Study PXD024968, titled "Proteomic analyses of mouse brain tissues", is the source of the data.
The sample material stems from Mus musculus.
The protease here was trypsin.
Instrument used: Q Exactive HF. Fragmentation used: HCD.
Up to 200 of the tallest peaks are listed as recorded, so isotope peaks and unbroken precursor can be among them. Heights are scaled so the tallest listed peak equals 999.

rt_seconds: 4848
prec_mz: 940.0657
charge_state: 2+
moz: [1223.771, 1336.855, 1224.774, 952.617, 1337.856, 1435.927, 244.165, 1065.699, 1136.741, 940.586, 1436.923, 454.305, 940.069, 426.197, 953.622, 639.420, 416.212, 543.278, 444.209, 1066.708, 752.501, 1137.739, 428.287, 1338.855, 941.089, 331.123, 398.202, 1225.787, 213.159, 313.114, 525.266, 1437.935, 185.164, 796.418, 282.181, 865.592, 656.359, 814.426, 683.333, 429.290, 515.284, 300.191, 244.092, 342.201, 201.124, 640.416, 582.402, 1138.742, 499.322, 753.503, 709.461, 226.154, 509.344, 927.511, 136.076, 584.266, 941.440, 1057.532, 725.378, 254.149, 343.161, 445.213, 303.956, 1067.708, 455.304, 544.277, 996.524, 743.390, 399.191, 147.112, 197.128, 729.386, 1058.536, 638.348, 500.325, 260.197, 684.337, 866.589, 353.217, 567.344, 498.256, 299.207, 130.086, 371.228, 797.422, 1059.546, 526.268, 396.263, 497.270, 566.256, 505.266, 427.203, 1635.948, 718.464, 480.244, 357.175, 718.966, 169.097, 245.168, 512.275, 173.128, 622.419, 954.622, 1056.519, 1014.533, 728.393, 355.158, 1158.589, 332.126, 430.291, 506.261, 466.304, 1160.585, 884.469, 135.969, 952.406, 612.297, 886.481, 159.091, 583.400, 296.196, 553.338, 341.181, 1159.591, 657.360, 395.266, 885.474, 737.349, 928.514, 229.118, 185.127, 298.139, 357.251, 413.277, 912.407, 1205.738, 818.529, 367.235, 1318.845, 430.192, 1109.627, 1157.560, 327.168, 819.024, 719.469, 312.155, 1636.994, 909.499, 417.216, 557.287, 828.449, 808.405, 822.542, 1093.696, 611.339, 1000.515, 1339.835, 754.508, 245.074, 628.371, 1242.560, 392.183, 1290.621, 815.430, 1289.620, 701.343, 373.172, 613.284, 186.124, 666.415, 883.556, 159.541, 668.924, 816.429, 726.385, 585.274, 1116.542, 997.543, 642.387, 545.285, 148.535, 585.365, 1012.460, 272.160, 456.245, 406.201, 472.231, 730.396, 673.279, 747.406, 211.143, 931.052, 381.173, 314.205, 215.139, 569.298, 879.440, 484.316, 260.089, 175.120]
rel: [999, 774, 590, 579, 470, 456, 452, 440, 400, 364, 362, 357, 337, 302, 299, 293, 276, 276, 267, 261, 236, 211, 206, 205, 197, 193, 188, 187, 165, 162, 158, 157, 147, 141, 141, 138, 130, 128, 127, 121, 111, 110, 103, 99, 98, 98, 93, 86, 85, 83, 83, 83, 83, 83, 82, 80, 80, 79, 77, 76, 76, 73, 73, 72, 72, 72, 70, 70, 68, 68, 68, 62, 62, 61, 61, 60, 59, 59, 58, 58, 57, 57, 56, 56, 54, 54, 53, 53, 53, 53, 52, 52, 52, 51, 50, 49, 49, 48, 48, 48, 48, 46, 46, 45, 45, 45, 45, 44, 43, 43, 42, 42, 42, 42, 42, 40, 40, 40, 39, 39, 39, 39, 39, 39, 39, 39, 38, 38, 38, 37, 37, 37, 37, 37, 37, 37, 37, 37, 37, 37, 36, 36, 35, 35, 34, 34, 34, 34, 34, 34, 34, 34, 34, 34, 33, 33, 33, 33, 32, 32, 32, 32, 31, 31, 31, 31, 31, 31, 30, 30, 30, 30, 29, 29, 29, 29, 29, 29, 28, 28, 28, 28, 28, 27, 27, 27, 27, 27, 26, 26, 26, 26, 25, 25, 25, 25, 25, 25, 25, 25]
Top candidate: AGDSIVLSAISILGKPLPK
Probability: 99%
Calculated mass: 1878.1190 Da
Bond coverage: 16 of 18
Protein: Titin (Ttn, A2ASS6)
Protein positions: 22181-22199
Protein's organism: Mus musculus
Order taken from the database: A1-D3
Assigned peaks:
* 130.086 = y1-NH3+
* 147.112 = y1+
* 173.128 = internal SI-CO
* 185.127 = internal AI
* 185.164 = internal IV-CO
* 186.124 = internal GK
* 201.124 = internal SI
* 211.143 = internal PL
* 213.159 = internal IV
* 226.154 = y2-H2O+
* 244.092 = b3+
* 244.165 = y2+
* 245.168 = y2+ 13C
* 254.149 = internal LSA-H2O
* 260.089 = internal GDS
* 272.160 = internal LSA
* 282.181 = internal SIV-H2O
* 296.196 = internal ISI-H2O
* 299.207 = internal LGK
* 300.191 = internal SIV
* 313.114 = b4-H2O+
* 314.205 = internal ISI
* 331.123 = b4+
* 332.126 = b4+ 13C
* 357.251 = y3+
* 371.228 = internal VLSA
* 373.172 = internal GDSI
* 413.277 = internal SIVL
* 416.212 = a5+
* 417.216 = a5+ 13C
* 426.197 = b5-H2O+
* 427.203 = b5-H2O+ 13C
* 444.209 = b5+
* 445.213 = b5+ 13C
* 454.305 = y4+
* 455.304 = y4+ 13C
* 515.284 = a6+
* 525.266 = b6-H2O+
* 526.268 = b6-H2O+ 13C
* 543.278 = b6+
* 544.277 = b6+ 13C
* 582.402 = y5+
* 583.400 = y5+ 13C
* 638.348 = b7-H2O+
* 639.420 = y6+
* 656.359 = b7+
* 657.360 = b7+ 13C
* 668.924 = y13++
* 709.461 = y14-H2O++
* 718.464 = y14++
* 718.966 = y14++ 13C
* 719.469 = y14++ 13C2
* 725.378 = b8-H2O+
* 726.385 = b8-H2O+ 13C
* 743.390 = b8+
* 752.501 = y7+
* 753.503 = y7+ 13C
* 754.508 = y7+ 13C2
* 796.418 = b9-H2O+
* 797.422 = b9-H2O+ 13C
* 814.426 = b9+
* 815.430 = b9+ 13C
* 816.429 = b9+ 13C2
* 818.529 = y16++
* 819.024 = y16++ 13C
* 865.592 = y8+
* 866.589 = y8+ 13C
* 909.499 = b10-H2O+
* 927.511 = b10+
* 928.514 = b10+ 13C
* 931.052 = prec-H2O++
* 940.069 = prec++
* 952.617 = y9+
* 953.622 = y9+ 13C
* 954.622 = y9+ 13C2
* 996.524 = b11-H2O+
* 1014.533 = b11+
* 1065.699 = y10+
* 1066.708 = y10+ 13C
* 1067.708 = y10+ 13C2
* 1109.627 = b12-H2O+
* 1136.741 = y11+
* 1137.739 = y11+ 13C
* 1138.742 = y11+ 13C2
* 1205.738 = y12-H2O+
* 1223.771 = y12+
* 1224.774 = y12+ 13C
* 1225.787 = y12+ 13C2
* 1318.845 = y13-H2O+
* 1336.855 = y13+
* 1337.856 = y13+ 13C
* 1338.855 = y13+ 13C2
* 1435.927 = y14+
* 1436.923 = y14+ 13C
* 1437.935 = y14+ 13C2
* 1635.948 = b17+